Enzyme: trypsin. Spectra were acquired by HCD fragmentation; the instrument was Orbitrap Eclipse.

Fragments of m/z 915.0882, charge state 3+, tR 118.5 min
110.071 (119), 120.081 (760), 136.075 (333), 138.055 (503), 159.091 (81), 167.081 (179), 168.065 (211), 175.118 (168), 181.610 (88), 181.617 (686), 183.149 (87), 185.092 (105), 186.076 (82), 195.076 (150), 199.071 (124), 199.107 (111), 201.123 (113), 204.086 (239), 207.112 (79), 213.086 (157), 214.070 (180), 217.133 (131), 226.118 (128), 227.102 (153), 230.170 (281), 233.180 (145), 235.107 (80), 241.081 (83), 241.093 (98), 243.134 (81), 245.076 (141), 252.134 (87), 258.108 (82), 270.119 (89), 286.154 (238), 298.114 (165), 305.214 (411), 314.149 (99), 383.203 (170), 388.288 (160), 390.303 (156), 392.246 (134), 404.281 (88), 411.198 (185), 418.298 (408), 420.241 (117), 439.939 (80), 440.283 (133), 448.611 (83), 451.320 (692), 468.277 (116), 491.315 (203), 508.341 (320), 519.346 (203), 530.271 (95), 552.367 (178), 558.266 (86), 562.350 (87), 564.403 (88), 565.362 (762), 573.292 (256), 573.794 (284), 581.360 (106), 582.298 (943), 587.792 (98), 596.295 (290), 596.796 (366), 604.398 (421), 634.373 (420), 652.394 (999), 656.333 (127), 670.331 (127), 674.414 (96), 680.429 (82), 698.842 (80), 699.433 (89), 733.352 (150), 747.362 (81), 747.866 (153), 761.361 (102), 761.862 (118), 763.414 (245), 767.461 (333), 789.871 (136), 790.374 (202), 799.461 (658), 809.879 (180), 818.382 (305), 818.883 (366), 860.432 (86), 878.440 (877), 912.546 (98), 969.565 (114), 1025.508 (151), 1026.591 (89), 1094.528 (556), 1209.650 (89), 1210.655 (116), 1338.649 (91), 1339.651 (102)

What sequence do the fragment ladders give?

The precursor sits at m/z 915.0882 with charge 3+, so the neutral mass is 2742.243 Da.

y ladder as read from the C-terminus, with water plus a proton (19.018) as the base:
y1 451.320: +432.302 = K(+304.21)
y2 508.341: +57.021 = G
y3 565.362: +57.021 = G
y4 652.394: +87.032 = S
y5 799.461: +147.067 = F
y6 912.546: +113.085 = L/I
y7 969.565: +57.019 = G
y8 1026.591: +57.026 = G
From the end of the y ladder to the whole peptide (MH+): 1716.66 = residues left unassigned

b fragments, read from the N-terminus, starting with one proton (1.007):
b1 418.298: +417.291 = L/I with the terminal +304.21
b2 519.346: +101.048 = T
b3 634.373: +115.027 = D
b4 763.414: +129.041 = E
b5 878.440: +115.026 = D
b6 1025.508: +147.068 = F

From b 1025.508, y 1026.591 and the neutral mass: 692.16 = residues left unassigned

These steps get as far as [TMTpro]-LTDEDF<692.16>GGLFSGGK[TMTpro], leaving the gaps open. L stands for leucine or isoleucine, which have the same mass.

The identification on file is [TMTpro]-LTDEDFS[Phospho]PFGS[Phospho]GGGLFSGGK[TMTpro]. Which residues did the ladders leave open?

- S[Phospho]PFGS[Phospho]G: calculated 692.161, observed 692.16
The peptide's calculated mass is 2742.248 Da.

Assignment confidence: 0.99
Identified fragments: 120.081 (Imm-F) | 305.214 (intact tag) | 390.303 (a1) | 418.298 (b1) | 451.320 (y1) | 491.315 (y2-17) | 508.341 (y2) | 519.346 (b2) | 565.362 (y3) | 634.373 (b3) | 652.394 (y4) | 763.414 (b4) | 799.461 (y5) | 860.432 (b5-18) | 878.440 (b5) | 912.546 (y6) | 969.565 (y7) | 1025.508 (b6) | 1026.591 (y8) | 1094.528 (b7-98) | 1209.650 (y11-98) | 1210.655 (y11-98 iso1) | 1338.649 (b9-98) | 1339.651 (b9-98 iso1)